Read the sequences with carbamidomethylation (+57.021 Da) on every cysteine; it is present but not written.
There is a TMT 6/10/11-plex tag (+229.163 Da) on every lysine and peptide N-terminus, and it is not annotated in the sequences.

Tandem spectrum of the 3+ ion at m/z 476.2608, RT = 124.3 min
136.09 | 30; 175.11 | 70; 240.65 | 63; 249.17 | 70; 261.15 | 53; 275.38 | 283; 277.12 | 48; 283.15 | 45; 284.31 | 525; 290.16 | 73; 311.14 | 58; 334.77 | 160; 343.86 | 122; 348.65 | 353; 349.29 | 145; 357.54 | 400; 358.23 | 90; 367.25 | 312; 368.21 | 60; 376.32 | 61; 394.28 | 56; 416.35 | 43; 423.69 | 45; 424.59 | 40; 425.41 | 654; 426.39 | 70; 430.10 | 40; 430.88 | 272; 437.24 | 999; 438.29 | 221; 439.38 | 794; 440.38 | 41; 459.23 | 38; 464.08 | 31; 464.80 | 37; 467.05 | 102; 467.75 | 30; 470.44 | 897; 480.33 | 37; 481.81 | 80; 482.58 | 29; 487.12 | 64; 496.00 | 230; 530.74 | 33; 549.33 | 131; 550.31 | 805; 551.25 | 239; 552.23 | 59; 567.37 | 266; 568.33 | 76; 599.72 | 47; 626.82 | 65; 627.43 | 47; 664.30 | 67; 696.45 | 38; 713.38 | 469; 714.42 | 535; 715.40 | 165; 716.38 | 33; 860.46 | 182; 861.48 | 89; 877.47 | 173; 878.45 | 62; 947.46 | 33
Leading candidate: HLSFYIFDR
How sure: 99%
Elemental formula: C66[13C]4H100N15[15N]O16
Calculated mass: 1425.7608 Da
Explained intensity: 75%
Bonds covered: 8 of 8
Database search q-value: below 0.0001
Protein match: Ras GTPase-activating protein 3 (RASA3, Q14644)
Species: Homo sapiens
Order taken from the database: none
Fragment ions: 437.24 [y3], 470.44 [precursor-H2O 3+], 550.31 [y4], 439.38 [b5 2+], 714.42 [b4], 284.31 [b3 2+], 713.38 [y5], 357.54 [y5 2+ or b4 2+], 367.25 [b1], 275.38 [b3-H2O 2+ or y4 2+], 430.88 [y6 2+], 567.37 [b3], 551.25 [y4 iso1], 496.00 [b6 2+], 438.29 [y3 iso1], 860.46 [y6], 877.47 [b5], 715.40 [b4 iso1], 549.33 [b3-H2O], 861.48 [y6 iso1], 568.33 [b3 iso1], 290.16 [y2], 175.11 [y1], 626.82 [b8 2+], 240.65 [b2 2+], 878.45 [b5 iso1], 368.21 [b1 iso1], 480.33 [b2], 530.74 [y8 2+], 947.46 [y7], 136.09 [immonium Y]

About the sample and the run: The sample was obtained from Homo sapiens. Digestion protease: trypsin. Acquired on Orbitrap Fusion with CID. Fragments were measured at unit resolution, so match them within 0.5 m/z.